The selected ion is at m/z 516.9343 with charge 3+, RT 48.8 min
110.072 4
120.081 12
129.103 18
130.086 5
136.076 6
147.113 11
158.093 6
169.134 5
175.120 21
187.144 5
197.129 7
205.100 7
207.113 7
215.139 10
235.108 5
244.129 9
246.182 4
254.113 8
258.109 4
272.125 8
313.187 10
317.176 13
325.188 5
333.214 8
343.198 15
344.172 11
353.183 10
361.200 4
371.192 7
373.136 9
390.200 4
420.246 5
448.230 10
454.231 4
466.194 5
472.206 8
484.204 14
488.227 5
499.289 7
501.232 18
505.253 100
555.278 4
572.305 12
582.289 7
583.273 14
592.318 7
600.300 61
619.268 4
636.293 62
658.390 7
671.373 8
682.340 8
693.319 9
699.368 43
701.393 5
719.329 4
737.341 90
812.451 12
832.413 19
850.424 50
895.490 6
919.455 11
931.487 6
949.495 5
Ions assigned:
158.093: y1-NH3
175.120: y1
187.144: int LT-CO
197.129: int LT-H2O
215.139: int LT
244.129: b2
258.109: int EQ
344.172: y2-NH3
361.200: y2
373.136: int DEQ
448.230: y3
472.206: int DEQV
484.204: b4-NH3
488.227: y4-NH3
501.232: b4
505.253: y4
572.305: a5
582.289: b5-H2O
583.273: b5-NH3
600.300: b5
619.268: y5-NH3
636.293: y5
671.373: a6
682.340: b6-NH3
699.368: b6
719.329: y6-H2O
737.341: y6
812.451: b7
832.413: y7-H2O
850.424: y7
895.490: b8-H2O
931.487: y8-H2O
949.495: y8
Hits: {"KDEQVVLTMGSWR": "very strong, 99%"}
Modifications: none; Chemical formula: C67H109N19O21S; Theoretical neutral mass: 1547.7766 Da; Mass error: +2.9 ppm; Intensity explained: 73%; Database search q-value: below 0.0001; Protein match: Probable sugar-binding periplasmic protein (FUT82_15225, A0A0B7GUY2); Location: 28-40

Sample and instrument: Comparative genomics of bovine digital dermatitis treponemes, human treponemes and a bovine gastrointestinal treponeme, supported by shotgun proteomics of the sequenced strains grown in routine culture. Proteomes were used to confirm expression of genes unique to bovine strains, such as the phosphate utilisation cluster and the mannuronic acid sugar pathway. Sample conditions: organism: Treponema phagedenis; material: cell pellet. Proteins were subjected to digestion with trypsin. Spectrometer: Q Exactive.